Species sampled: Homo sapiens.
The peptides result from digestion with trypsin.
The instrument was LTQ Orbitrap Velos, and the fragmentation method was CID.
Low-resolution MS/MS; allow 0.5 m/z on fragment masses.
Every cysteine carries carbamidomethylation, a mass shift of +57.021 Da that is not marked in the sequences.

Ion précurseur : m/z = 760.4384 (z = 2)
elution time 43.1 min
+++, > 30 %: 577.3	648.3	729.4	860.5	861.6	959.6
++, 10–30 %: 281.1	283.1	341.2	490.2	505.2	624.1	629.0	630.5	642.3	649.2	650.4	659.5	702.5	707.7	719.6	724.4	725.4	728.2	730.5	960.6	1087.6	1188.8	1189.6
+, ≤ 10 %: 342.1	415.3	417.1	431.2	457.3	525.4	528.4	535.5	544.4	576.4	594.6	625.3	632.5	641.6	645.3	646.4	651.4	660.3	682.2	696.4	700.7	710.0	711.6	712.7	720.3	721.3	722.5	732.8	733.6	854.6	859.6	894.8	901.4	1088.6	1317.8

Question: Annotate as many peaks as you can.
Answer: 860.5 y8, 648.3 y6, 959.6 y9, 861.6 y8 13C, 729.4 y7-H2O, 577.3 y5, 960.6 y9 13C, 649.2 y6 13C, 1087.6 y10, 642.3 b6-H2O, 730.5 y7-H2O 13C, 659.5 y12²⁺, 1188.8 y11, 490.2 y4, 1317.8 y12, 710.0 y13²⁺, 1088.6 y10 13C, 660.3 b6, 535.5 y10-H2O²⁺

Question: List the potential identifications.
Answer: TTETQVLVASAQK(+8)K(+8) (99%)